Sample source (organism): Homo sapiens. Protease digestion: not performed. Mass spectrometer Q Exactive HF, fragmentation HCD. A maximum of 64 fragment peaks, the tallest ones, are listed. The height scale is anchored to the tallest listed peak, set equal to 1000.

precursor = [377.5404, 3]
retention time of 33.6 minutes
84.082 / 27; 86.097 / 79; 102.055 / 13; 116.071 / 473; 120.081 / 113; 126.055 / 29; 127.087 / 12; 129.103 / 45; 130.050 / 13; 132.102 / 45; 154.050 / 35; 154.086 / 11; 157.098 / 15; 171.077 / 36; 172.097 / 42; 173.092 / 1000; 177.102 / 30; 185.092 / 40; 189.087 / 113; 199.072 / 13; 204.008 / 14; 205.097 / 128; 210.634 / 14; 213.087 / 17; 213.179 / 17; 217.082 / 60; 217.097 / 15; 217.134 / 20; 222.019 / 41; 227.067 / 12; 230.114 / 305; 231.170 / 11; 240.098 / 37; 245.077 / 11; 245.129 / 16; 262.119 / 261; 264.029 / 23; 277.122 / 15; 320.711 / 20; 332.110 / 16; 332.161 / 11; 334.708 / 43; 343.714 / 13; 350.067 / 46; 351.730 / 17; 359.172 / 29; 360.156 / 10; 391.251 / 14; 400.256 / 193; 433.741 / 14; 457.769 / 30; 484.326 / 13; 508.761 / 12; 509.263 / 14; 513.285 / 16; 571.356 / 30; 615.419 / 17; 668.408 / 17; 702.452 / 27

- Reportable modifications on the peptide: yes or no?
  No modification to report.

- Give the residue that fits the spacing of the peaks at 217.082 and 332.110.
  Observed difference: 115.028. Matching residue: aspartate (D). Residue mass: 115.027.

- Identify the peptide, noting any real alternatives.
  SEDPSGKKAVL
Certainty: 0.99

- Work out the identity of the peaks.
  132.102 y1 | 231.170 y2 | 615.419 y6 | 702.452 y7 | 351.730 y7++ | 400.256 y8++ | 457.769 y9++ | 217.082 b2 | 332.110 b3 | 391.251 y8-H2O++ | 513.285 y10-H2O++ | 199.072 b2-H2O | 189.087 a2 | 84.082 immonium K-NH3 | 86.097 immonium L/I | 102.055 immonium E